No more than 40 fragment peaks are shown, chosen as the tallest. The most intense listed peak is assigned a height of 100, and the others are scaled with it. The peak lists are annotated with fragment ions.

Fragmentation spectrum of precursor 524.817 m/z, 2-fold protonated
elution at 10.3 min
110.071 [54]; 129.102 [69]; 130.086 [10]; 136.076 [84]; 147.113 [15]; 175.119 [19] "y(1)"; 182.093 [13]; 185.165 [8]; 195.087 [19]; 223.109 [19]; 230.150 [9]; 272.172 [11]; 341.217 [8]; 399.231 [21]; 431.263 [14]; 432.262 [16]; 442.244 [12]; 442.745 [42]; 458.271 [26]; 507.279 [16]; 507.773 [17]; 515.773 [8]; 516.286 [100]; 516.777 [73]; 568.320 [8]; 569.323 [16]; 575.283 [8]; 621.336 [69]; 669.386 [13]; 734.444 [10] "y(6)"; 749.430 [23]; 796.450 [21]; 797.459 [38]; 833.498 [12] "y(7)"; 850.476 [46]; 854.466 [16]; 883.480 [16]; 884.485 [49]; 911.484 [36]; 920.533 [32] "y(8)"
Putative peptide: KSVANFKVR - strong, 90%
Elemental formula: C47H81N15O12
Explained intensity: 7%
Cleavages seen: 4 of 8
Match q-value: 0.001
Organism: Akkermansia muciniphila
Precursor neutral mass: 1047.619 Da
Stretches of unproven order: A4-V8
Apparently also in the isolation window: QATKYSVPR (2+, m/z 525.29): y(2) 272.17, y(4) 458.27, y(5) 621.34, y(6) 749.43, y(7) 850.48

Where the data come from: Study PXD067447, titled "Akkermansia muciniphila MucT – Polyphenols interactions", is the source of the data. Taxon: Akkermansia muciniphila ATCC BAA-835. Sample conditions: strain: MucT (ATCC BAA-835); material: cells; medium: basal medium; treatment: vehicle control; time: 21 h. enzyme=trypsin. The fragmentation method was HCD, and the measurements were made on Orbitrap Exploris 480.